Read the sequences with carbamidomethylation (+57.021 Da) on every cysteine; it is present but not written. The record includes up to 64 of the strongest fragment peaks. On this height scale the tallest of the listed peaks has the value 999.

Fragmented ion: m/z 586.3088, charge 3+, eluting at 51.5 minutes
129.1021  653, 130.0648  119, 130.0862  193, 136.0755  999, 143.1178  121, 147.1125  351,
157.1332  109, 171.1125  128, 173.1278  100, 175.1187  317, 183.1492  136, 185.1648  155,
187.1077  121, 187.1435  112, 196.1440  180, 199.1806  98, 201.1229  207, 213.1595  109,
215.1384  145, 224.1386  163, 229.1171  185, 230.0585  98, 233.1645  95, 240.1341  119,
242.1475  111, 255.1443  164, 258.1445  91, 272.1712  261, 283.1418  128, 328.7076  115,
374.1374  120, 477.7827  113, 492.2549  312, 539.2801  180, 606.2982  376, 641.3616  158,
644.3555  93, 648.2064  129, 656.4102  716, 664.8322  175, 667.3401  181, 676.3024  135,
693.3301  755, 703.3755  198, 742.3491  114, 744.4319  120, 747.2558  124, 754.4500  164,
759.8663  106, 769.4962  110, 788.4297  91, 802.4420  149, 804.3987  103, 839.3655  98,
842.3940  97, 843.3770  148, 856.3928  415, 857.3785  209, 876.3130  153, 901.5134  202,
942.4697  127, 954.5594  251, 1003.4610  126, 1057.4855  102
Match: IQDKGVLFYSNGYPR, 0.90
PTMs: none
Elemental formula: C81H121N21O23
Theoretical neutral mass: 1755.8944 Da
Precursor mass error: +5.8 ppm
Share of listed intensity explained: 38%
Backbone bonds with an ion: 9 of 14
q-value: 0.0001
Protein's organism: Nasonia vitripennis
Fragment assignments: 136.0755 = Imm-Y | 175.1187 = y1 | 224.1386 = b2-H2O | 242.1475 = b2 | 255.1443 = y2-NH3 | 272.1712 = y2 | 492.2549 = y4 | 606.2982 = y5 | 641.3616 = b6 | 676.3024 = y6-NH3 | 693.3301 = y6 | 754.4500 = b7 | 839.3655 = y7-NH3 | 856.3928 = y7 | 901.5134 = b8 | 1003.4610 = y8

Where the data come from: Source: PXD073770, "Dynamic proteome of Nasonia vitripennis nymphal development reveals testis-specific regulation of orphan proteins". The sample derives from Nasonia vitripennis. The enzyme used for digestion was trypsin. Acquisition was done on Q Exactive HF.